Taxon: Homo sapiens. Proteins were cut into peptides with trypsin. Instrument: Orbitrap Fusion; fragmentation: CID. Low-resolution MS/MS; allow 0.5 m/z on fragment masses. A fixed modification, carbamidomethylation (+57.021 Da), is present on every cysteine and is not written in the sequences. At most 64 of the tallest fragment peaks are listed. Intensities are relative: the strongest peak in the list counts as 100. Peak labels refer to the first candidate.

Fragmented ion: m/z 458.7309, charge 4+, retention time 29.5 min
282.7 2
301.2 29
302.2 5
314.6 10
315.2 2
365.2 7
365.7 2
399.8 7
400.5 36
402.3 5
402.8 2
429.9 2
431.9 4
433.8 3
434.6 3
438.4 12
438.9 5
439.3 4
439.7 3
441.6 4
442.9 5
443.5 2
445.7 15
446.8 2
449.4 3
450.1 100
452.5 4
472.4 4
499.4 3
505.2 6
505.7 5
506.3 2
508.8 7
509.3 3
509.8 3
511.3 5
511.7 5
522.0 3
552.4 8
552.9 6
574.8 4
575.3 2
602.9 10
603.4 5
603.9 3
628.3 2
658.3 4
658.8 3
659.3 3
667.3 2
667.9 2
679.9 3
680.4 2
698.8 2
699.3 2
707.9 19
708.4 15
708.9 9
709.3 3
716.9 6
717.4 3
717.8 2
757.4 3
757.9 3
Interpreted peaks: 301.2 is y3+, 400.5 is y4+, 499.4 is y5+, 552.4 is y10++, 707.9 is b13-H2O++, 314.6 is b6++ or y6++, 602.9 is y11++ or b11++
Best candidate: NHGM[+15.9949]GDTSIKFEVVPGK
Confidence: firm, 98%
Close rivals: n/a
Modifications: oxidation on M4
Molecular formula: C79H126N22O26S
Error: +0.6 ppm
Explained intensity: 26%
Backbone bonds with an ion: 4 of 16
Protein: Microprocessor complex subunit DGCR8 (DGCR8, Q8WYQ5)
Location: 631-647
Order not shown by the fragments: N1-T7, S8-E12, P15-K17